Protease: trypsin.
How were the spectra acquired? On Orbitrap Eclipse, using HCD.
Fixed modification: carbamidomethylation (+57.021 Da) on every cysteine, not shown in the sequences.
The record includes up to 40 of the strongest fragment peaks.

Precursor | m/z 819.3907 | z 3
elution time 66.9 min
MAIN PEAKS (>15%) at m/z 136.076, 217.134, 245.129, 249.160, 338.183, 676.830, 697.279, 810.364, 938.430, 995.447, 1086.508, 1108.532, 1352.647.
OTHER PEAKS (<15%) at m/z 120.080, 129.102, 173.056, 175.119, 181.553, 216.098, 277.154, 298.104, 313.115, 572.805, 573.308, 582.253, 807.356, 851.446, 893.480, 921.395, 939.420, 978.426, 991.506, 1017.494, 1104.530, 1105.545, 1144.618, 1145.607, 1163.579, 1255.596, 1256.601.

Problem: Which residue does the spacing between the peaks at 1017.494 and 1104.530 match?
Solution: Gap 87.036: serine (S), residue mass 87.032.

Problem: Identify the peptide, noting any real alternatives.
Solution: YISQEEGPLSPFLGQLDEDYR
How sure: 0.99
Runners-up: none in contention

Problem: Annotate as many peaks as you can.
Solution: 995.45 [y8] | 338.18 [y2] | 1108.53 [y9] | 697.28 [y5] | 810.36 [y6] | 1352.65 [y11] | 217.13 [internal PF-CO] | 1086.51 [b10-H2O] | 676.83 [y11^2] | 245.13 [internal PF] | 249.16 [a2] | 136.08 [imm(Y)] | 938.43 [y7] | 582.25 [y4] | 120.08 [imm(F)] | 216.10 [internal SQ] | 277.15 [b2] | 1256.60 [y10 13C] | 1104.53 [b10] | 1255.60 [y10] | 1017.49 [b9] | 978.43 [y8-NH3] | 175.12 [y1] | 921.40 [y7-NH3] | 807.36 [b7]

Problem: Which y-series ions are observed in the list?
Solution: y1, y2, y4, y5, y6, y7, y8, y9, y10 and y11.

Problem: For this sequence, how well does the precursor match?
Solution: The theoretical m/z is 819.3921, which gives an error of -1.7 ppm.